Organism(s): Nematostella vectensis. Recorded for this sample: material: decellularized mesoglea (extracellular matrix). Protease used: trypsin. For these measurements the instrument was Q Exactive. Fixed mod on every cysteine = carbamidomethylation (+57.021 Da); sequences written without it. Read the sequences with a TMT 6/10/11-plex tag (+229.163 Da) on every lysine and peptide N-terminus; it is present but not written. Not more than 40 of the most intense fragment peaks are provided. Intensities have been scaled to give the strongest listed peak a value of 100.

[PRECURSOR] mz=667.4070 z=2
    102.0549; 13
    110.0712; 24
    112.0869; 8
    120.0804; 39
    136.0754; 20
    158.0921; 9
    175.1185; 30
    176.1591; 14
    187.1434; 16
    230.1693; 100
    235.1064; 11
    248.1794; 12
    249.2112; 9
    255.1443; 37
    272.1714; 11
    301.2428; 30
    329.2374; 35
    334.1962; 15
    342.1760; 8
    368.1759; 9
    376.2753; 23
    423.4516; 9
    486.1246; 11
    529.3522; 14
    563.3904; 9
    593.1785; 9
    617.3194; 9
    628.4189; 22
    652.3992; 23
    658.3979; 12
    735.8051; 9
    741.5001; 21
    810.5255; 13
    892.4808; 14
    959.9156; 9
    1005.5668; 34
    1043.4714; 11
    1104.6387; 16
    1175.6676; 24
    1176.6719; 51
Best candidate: VLSVISFSPR
Confidence in the match: confident
Precursor mass error: +2.0 ppm
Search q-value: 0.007
Source protein: ZP domain-containing protein (NEMVEDRAFT_v1g212811, A7SIJ8)
Species: Nematostella vectensis
Observed mass: 1332.799 Da
Order taken from the database: S6-S8
Peak assignments:
112.0869 immonium R-NH3
120.0804 immonium F
158.0921 y1-NH3
175.1185 y1
230.1693 cleaved tag
235.1064 SF internal
255.1443 y2-NH3
272.1714 y2
301.2428 a1
329.2374 b1
342.1760 y3-NH3
529.3522 b3
628.4189 b4
658.3979 precursor-H2O++
741.5001 b5
810.5255 b6-H2O
892.4808 y8
1005.5668 y9